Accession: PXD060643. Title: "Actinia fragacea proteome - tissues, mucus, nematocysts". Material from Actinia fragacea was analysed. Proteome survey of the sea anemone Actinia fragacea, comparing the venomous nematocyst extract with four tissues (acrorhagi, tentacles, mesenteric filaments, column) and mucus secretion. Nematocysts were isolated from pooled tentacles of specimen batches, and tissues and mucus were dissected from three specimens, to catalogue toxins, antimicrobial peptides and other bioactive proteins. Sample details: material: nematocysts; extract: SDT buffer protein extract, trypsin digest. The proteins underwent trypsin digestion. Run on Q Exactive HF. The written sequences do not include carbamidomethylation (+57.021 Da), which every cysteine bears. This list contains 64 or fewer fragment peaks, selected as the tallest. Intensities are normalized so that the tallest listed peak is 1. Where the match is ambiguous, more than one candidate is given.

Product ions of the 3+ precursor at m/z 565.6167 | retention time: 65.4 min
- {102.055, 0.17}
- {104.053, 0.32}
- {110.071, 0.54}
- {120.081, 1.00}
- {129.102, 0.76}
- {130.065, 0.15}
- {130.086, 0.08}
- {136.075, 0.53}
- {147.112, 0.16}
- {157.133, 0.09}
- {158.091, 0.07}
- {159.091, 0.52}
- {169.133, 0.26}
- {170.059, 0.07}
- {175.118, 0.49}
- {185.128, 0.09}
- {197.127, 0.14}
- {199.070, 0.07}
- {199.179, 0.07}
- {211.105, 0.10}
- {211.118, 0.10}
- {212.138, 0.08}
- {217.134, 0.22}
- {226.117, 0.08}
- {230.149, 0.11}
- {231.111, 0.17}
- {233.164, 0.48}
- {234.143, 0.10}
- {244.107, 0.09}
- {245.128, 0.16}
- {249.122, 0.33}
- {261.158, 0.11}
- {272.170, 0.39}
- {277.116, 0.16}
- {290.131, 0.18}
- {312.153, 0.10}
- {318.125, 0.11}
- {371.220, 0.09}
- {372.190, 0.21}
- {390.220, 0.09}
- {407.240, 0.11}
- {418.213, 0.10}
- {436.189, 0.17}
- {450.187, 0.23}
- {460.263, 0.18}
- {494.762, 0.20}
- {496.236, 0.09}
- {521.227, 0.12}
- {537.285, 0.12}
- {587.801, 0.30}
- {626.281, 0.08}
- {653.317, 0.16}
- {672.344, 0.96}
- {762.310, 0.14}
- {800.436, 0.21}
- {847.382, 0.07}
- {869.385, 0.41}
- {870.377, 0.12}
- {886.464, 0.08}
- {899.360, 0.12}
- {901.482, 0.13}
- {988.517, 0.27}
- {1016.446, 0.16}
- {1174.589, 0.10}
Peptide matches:
1. EFLMWSTKPDVWR - 99%
Protein: Di-N-acetylchitobiase (LOC116293825, A0A6P8HN95); Protein positions: 41-53; Observed mass: 1693.828 Da
Fragment annotation: a1 102.055, Imm-M 104.053, Imm-F 120.081, y1-NH3 158.091, Imm-W 159.091, y1 175.118, int(TK-H2O) 212.138, int(TK) 230.149, int(FL-CO) 233.164, a2 249.122, int(FL) 261.158, b2 277.116, int(MW-CO) 290.131, int(PDV) 312.153, int(MW) 318.125, b3-H2O 372.190, y3 460.263, y8++ 494.762, y9++ 587.801, y10++ 653.317, y5 672.344, y6 800.436, y7 901.482, y8 988.517, y9 1174.589